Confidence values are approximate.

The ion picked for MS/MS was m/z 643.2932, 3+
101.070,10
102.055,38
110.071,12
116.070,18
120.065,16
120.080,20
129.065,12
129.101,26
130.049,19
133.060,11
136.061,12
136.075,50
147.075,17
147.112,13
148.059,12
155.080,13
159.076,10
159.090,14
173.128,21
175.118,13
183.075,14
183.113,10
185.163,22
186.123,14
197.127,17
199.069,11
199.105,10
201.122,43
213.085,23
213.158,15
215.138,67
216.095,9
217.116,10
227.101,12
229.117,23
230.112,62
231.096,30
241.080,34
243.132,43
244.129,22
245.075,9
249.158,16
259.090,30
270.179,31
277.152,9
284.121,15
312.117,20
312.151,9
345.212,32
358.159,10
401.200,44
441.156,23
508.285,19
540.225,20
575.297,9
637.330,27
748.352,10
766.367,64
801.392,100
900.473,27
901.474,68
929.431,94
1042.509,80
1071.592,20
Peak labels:
147.112: y1 +K
345.212: y3 +PT
575.297: y5 +TE
801.392: y7 +PE
401.200: y7++
183.075: b2 +[Gln->pyro-Glu]-QA
312.117: b3 +E
441.156: b4 +E
540.225: b5 +V
129.101: y1-H2O
116.070: y2-NH3++
229.117: y4-NH3++
155.080: a2
284.121: a3
358.159: int(EEV)
101.070: Q immonium
102.055: E immonium
Possible identities:
* [Gln->pyro-Glu]-QAEEVEEESIPETEPTK, probability 0.99
Modified residues: cyclisation to pyroglutamate on the N-terminus
Calculated mass: 1926.8582 Da
Explained intensity: 26%
Bonds covered: 8 of 16
Observed mass: 1926.858 Da
Residues whose order the peaks leave open: Q1-A2, E6-I10, P11-E12, T13-E14, P15-T16
Likely interfering peptide: EILYEEYGLR (2+, m/z 642.83): y1 175.118, b2 243.132, y4 508.285, y6 766.367, y7 929.431, y8 1042.509

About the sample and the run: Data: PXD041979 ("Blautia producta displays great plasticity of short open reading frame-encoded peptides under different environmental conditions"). This one is from Blautia producta ATCC 27340 = DSM 2950. The peptides result from digestion with trypsin. The experiment used HCD for fragmentation.